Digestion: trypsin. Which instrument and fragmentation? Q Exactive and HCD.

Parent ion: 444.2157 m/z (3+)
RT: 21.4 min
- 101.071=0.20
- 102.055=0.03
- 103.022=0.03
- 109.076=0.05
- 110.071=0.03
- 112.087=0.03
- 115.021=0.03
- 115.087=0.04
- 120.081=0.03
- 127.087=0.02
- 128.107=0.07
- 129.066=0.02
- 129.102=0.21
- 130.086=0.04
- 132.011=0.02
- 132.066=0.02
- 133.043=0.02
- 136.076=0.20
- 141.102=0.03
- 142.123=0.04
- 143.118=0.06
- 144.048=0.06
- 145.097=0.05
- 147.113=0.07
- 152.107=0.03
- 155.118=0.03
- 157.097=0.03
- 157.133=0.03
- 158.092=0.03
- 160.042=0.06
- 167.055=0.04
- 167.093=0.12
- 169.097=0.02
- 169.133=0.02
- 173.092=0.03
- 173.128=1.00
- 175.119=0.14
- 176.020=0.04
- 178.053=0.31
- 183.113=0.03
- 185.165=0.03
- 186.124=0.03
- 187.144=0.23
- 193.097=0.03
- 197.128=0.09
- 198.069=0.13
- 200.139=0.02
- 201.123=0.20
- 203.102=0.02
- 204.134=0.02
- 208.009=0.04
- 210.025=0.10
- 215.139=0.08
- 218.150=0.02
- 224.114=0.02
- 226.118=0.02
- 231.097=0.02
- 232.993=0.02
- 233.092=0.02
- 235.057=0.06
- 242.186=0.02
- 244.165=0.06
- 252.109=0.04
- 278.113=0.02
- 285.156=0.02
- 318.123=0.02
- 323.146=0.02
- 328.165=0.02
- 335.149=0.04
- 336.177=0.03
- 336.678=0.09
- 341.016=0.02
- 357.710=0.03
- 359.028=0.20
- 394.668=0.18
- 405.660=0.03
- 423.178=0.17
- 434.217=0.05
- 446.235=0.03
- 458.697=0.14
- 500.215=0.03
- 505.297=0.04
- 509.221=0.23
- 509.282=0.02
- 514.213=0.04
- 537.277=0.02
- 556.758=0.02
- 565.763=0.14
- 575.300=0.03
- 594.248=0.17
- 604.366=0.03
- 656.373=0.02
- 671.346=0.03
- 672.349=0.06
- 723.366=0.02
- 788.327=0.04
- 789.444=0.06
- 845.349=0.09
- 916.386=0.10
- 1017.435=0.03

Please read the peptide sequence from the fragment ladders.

Precursor neutral mass is 1329.625 Da (m/z 444.2157, charge state 3+).

y ions read from the C-terminal end; the starting point is water plus a proton (19.018):
y1 175.119: +156.101 = R
y2 335.149: +160.030 = C(+57.02)
y3 434.217: +99.068 = V
y4 594.248: +160.031 = C(+57.02)
y5 788.327: +194.079 = H(+57.02)
y6 845.349: +57.022 = G
y7 916.386: +71.037 = A
y8 1017.435: +101.049 = T
Beyond the last y ion, up to the whole peptide (MH+): 313.20 = an unassigned stretch

What the steps support is <gap 313.20>TAGH(cam)C(cam)VC(cam)R; they leave the rest open.

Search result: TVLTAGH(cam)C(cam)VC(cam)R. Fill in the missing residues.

The gap of 313.20 is TVL, calculated 313.200.
Its calculated mass is 1329.628 Da, and the precursor gives 1329.625.

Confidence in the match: very likely
Labelled peaks: a_2 at 173.128; int LT-CO at 187.144; y_8++ at 509.221; int AG-CO at 101.071; b_2 at 201.123; y_5++ at 394.668; y_6++ at 423.178; y_4 at 594.248; y_1 at 175.119; y_9++ at 565.763; y_7++ at 458.697; y_7 at 916.386; y_6 at 845.349; int LT-H2O at 197.128; int LT at 215.139; y_3 at 434.217; int TA-CO at 145.097; y_5 at 788.327; y_2 at 335.149; int GH(cam) at 252.109; y_8 at 1017.435; imm(H) at 110.071; int TA at 173.092; y_1-NH3 at 158.092; imm(R-NH3) at 112.087; y_8-H2O++ at 500.215; b_2-H2O at 183.113; int GH(cam)-CO at 224.114; imm(C(cam)) at 133.043; y_9-H2O++ at 556.758; int AG at 129.066; int AGH(cam) at 323.146; y_2-NH3 at 318.123